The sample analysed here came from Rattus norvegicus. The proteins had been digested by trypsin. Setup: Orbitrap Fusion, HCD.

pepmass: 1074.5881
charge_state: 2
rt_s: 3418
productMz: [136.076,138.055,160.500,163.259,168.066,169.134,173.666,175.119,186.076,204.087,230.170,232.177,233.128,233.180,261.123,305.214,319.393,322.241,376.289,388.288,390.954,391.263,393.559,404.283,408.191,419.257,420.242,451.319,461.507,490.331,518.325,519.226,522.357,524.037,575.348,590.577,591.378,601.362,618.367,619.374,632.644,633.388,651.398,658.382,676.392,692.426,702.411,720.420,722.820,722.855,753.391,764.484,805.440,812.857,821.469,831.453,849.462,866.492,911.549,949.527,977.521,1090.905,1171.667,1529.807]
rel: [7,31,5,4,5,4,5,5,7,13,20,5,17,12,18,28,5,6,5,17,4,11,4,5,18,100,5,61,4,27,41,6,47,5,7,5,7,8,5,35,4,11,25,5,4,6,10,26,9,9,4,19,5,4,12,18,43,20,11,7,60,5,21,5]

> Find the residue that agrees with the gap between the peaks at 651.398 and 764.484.
The match is leucine or isoleucine (L/I): gap 113.086, residue mass 113.084.

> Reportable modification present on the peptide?
Yes. Present: a TMTpro tag on the N-terminus and a TMTpro tag on K13.

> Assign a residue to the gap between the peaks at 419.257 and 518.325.
The gap comes to 99.068. The residue that fits is valine (V), residue mass 99.068.

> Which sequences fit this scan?
* (+304.21)-NVTTEQPYFIEAK(+304.21): 0.90

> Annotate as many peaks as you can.
136.076: immonium Y, 233.128: internal PY-CO, 261.123: internal PY, 305.214: intact tag, 391.263: a1, 408.191: internal PYF, 419.257: b1, 451.319: y1, 490.331: a2, 518.325: b2, 522.357: y2, 591.378: a3, 601.362: b3-H2O, 619.374: b3, 633.388: y3-H2O, 651.398: y3, 692.426: a4, 702.411: b4-H2O, 720.420: b4, 764.484: y4, 821.469: a5, 831.453: b5-H2O, 849.462: b5, 911.549: y5, 949.527: a6, 977.521: b6, 1171.667: y7, 1529.807: y10

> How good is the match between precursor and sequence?
Referenced to the computed m/z of 1074.5953, the error is -6.7 ppm.

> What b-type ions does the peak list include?
b1, b2, b3, b4, b5 and b6.